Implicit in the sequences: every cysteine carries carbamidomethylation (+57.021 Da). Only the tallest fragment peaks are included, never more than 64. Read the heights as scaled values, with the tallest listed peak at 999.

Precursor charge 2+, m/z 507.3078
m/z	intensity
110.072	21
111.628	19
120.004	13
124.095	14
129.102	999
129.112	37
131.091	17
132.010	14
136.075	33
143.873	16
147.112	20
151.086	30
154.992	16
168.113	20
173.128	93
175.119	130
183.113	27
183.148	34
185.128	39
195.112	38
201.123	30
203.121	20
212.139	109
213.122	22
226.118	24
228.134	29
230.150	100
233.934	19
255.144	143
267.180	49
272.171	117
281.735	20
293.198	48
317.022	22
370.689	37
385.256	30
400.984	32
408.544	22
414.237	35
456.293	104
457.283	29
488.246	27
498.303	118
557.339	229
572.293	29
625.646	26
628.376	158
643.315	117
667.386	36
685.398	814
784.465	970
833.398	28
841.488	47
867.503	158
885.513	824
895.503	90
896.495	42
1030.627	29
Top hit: KTVGATALPR - 99%
PTMs: none | Mass error: -1.9 ppm | Bond coverage: 9 of 9 | Protein's organism: Homo sapiens | Observed mass: 1012.601 Da | Residues the ladder does not order: none
Fragment ions: 129.112: imm. R; 173.128: internal TV-CO; 175.119: y1; 183.113: internal TV-H2O; 185.128: internal AL; 201.123: internal TV; 212.139: b2-H2O; 213.122: b2-NH3; 228.134: internal VGA; 230.150: b2; 255.144: y2-NH3; 272.171: y2; 385.256: y3; 456.293: y4; 498.303: parent-H2O++; 557.339: y5; 628.376: y6; 667.386: y7-H2O; 685.398: y7; 784.465: y8; 867.503: y9-H2O; 885.513: y9

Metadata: Sample from Homo sapiens. These are HCD spectra.